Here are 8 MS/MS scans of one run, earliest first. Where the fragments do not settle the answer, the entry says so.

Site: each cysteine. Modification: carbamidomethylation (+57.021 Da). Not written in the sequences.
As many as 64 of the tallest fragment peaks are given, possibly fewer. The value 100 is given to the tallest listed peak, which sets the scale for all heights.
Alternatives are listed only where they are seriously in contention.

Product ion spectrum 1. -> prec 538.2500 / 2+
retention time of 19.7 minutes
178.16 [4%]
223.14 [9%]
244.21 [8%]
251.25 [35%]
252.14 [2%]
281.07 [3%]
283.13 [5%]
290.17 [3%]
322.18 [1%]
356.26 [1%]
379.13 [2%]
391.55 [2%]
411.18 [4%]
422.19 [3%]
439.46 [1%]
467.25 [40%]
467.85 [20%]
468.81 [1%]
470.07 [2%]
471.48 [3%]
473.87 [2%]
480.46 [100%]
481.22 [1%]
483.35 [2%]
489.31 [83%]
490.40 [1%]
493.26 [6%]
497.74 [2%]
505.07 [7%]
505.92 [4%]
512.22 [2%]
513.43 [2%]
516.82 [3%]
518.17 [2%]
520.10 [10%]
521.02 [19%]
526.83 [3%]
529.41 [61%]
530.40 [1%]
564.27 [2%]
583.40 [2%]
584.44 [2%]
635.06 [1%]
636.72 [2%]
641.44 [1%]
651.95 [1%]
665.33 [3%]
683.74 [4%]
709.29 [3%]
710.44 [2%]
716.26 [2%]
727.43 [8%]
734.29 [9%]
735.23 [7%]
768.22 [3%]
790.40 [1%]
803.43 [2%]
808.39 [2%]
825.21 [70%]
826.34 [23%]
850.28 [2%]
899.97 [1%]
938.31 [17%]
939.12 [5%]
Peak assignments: y_2 (244.21), y_3 (411.18), y_4 (512.22), y_5 (583.40), y_7 (768.22), y_8 (825.21), y_9 (938.31), b_2 (251.25), b_4 (422.19), b_5 (493.26), b_6 (564.27), b_7 (665.33), y_8-H3PO4 (727.43), y_8-NH3 (808.39), b_3-H2O (290.17), b_8-H3PO4 (734.29), a_2 (223.14), precursor-H3PO4^2+ (489.31), precursor-H2O^2+ (529.41), y_8 M+1 (826.34), y_9 M+1 (939.12)
Candidates, best first:
1. HLGNAATS(ph)PK (high)
Mods: phosphorylation on S8
Calculated monoisotopic mass: 1074.4859 Da
Matched intensity: 57%

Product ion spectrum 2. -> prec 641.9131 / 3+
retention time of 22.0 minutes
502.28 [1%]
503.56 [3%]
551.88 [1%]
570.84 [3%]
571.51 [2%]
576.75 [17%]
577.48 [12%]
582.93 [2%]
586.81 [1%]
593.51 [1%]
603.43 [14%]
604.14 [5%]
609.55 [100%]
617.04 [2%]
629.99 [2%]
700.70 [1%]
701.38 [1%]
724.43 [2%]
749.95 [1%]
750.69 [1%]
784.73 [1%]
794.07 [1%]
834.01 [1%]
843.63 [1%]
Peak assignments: precursor-H3PO4^3+ (609.55)
Candidates, best first:
1. (pyro)-QKSVS(ph)DDDS(ph)EETQKGK (low)
2. (pyro)-QKSVS(ph)DDDSEET(ph)QKGK (very low)
3. (pyro)-QKS(ph)VSDDDS(ph)EETQKGK (very low)
4. (pyro)-QKS(ph)VSDDDSEET(ph)QKGK (very low)
The peaks do not settle the modification site.

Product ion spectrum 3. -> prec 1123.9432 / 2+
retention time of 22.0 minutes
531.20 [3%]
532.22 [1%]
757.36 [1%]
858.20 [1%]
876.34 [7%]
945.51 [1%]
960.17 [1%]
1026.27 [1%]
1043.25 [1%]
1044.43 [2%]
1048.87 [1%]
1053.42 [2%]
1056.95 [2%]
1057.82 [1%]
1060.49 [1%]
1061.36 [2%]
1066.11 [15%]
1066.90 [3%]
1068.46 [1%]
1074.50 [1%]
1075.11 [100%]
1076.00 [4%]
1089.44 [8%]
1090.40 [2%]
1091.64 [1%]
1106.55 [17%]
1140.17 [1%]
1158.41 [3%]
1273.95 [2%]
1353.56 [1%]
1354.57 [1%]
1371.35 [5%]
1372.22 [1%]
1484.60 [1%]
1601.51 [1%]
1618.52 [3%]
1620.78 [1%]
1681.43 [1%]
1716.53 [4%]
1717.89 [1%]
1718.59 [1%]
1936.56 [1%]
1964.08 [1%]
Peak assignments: y_5 (531.20), y_10 (1089.44), y_12 (1371.35), b_9 (876.34), b_11 (1158.41), b_15 (1601.51), b_16 (1716.53), b_16-H3PO4 (1618.52), precursor-H3PO4^2+ (1075.11), y_5 M+1 (532.22), y_10 M+1 (1090.40), y_12 M+1 (1372.22)
Candidates, best first:
1. RQSSSSAGDS(ph)DGEQEDSPATR (fairly high)
Mods: phosphorylation on S10
Calculated monoisotopic mass: 2245.8721 Da
Matched intensity: 65%

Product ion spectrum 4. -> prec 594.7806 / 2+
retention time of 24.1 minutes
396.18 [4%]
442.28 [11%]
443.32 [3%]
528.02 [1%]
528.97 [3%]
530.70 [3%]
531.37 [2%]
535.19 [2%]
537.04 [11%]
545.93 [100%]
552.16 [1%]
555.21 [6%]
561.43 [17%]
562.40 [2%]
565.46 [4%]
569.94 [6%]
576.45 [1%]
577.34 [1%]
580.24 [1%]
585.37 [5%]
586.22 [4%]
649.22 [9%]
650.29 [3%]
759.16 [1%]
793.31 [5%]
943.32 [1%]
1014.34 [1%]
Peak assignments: y_4 (442.28), y_7 (793.31), b_3 (396.18), b_5 (580.24), b_8 (943.32), b_6-H3PO4 (649.22), precursor-H3PO4^2+ (545.93), y_4 M+1 (443.32), b_6-H3PO4 M+1 (650.29)
Candidates, best first:
1. (pyro)-QQRPSS(ph)PVAR (fairly high)
2. (pyro)-QQRPS(ph)SPVAR (very low)
The peaks do not settle the modification site.
Mods: cyclisation to pyroglutamate on the N-terminus and phosphorylation on S6
Calculated monoisotopic mass: 1187.5448 Da
Matched intensity: 65%

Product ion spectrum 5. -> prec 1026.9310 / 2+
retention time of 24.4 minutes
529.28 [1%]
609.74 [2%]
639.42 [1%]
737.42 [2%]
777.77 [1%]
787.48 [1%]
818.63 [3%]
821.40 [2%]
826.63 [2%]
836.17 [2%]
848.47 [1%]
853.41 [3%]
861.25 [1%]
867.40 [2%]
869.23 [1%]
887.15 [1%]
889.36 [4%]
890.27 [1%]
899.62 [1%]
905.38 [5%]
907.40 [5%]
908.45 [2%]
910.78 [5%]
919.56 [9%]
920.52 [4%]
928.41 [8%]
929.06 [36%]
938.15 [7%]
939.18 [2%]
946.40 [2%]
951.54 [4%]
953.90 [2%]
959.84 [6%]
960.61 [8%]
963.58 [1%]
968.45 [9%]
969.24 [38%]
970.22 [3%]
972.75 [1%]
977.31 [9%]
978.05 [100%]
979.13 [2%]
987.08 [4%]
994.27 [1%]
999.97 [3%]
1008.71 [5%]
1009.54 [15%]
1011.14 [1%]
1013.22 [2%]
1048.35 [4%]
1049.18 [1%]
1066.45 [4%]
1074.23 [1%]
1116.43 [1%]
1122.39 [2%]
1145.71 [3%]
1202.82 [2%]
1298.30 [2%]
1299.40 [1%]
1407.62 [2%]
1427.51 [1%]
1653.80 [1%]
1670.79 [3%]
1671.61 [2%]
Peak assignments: y_15 (1670.79), y_16^2+ (919.56), b_9 (1066.45), b_15^2+ (853.41), y_9-H3PO4 (889.36), y_12-H3PO4^2+ (609.74), b_6-H3PO4 (639.42), b_9-H3PO4 (968.45), b_9-H2O (1048.35), a_8 (951.54), precursor-H3PO4^2+ (978.05), b_9-H2O M+1 (1049.18), y_15 M+1 (1671.61)
Candidates, best first:
1. SKS(ph)PEKELSPS(ph)NSSSSNK (very low)
2. SKS(ph)PEKELSPSNSSS(ph)SNK (very low)
3. SKS(ph)PEKELSPSNS(ph)SSSNK (very low)
4. SKS(ph)PEKELSPSNSS(ph)SSNK (very low)
The peaks do not settle the modification site.

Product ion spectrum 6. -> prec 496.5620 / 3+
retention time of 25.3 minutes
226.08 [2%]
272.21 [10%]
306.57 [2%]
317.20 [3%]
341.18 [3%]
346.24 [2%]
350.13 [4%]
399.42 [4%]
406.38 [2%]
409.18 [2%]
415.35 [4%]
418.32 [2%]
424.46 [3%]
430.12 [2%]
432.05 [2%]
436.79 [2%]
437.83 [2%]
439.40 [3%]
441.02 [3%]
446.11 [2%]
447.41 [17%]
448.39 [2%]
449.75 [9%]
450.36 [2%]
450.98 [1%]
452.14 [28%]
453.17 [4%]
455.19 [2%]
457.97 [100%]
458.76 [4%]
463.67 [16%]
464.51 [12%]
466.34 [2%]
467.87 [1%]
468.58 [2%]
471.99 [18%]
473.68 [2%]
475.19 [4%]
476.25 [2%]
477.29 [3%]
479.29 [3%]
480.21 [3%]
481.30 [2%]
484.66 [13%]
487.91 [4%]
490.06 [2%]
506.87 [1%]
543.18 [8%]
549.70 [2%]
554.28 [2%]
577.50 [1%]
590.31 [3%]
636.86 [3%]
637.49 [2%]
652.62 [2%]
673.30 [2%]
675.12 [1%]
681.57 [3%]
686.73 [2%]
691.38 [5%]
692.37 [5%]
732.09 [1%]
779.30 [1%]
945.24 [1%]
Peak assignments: y_3 (317.20), y_4 (446.11), y_5 (543.18), y_5^2+ (272.21), y_7^2+ (399.42), y_8^2+ (449.75), y_12^2+ (636.86), b_5 (477.29), b_6 (590.31), b_7 (691.38), y_7-H3PO4^2+ (350.13), b_9-H3PO4^2+ (424.46)
Candidates, best first:
1. SKSSSLTSS(ph)PEAAR (fairly high)
2. SKSSSLTS(ph)SPEAAR (very low)
The peaks do not settle the modification site.
Mods: phosphorylation on S9
Calculated monoisotopic mass: 1486.6665 Da
Matched intensity: 16%

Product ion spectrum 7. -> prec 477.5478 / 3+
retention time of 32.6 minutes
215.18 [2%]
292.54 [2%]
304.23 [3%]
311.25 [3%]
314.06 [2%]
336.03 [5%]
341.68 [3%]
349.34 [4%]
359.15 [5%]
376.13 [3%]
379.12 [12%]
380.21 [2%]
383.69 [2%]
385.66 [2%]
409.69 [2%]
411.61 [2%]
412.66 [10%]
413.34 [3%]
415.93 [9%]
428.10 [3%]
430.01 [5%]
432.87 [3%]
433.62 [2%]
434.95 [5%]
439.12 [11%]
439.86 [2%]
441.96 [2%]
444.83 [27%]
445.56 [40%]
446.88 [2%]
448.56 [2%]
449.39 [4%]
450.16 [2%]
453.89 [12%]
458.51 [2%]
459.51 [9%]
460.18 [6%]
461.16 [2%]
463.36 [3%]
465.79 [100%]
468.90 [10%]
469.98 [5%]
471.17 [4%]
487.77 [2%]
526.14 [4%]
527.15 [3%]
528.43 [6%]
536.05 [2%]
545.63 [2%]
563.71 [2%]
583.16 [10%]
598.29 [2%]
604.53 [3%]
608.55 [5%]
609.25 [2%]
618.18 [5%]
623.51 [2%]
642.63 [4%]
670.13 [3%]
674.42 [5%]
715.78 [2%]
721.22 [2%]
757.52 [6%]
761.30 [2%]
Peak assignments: y_3 (359.15), y_4 (526.14), y_5 (583.16), y_6 (670.13), y_7^2+ (379.12), b_6 (674.42), b_7 (761.30), y_4-H3PO4 (428.10), b_8-H2O^2+ (415.93)
Candidates, best first:
1. KVDSPFSSGS(ph)PSR (fairly high)
Mods: phosphorylation on S10
Calculated monoisotopic mass: 1429.6239 Da
Matched intensity: 13%

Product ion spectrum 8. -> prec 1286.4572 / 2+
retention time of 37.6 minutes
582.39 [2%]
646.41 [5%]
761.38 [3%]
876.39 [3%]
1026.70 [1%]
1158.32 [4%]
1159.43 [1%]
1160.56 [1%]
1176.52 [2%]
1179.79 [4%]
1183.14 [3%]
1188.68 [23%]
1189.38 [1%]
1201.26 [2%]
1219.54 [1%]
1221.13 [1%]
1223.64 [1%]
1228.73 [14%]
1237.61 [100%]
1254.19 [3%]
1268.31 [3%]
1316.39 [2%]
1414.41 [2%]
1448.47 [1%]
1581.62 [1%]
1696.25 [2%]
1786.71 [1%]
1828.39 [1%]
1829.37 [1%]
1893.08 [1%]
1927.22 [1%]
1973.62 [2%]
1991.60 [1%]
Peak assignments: y_5 (646.41), y_6 (761.38), y_7 (876.39), y_9 (1158.32), b_11 (1414.41), b_10-H3PO4 (1201.26), b_11-H3PO4 (1316.39), b_15-H3PO4 (1828.39), precursor-H3PO4^2+ (1237.61), y_9 M+1 (1159.43), b_15-H3PO4 M+1 (1829.37)
Candidates, best first:
1. HEAEDCKFS(ph)DDS(ph)DDDFVQPR (fairly high)
Mods: phosphorylation on S9 and phosphorylation on S12
Calculated monoisotopic mass: 2570.8935 Da
Matched intensity: 64%

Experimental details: Species sampled: Mus musculus. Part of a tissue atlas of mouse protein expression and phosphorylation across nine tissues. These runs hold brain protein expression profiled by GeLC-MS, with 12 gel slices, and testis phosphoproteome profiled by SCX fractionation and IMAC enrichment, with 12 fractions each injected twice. Enzyme: trypsin. Instrument and fragmentation method: LTQ Orbitrap, CID. Fragment m/z values are accurate only to about 0.5.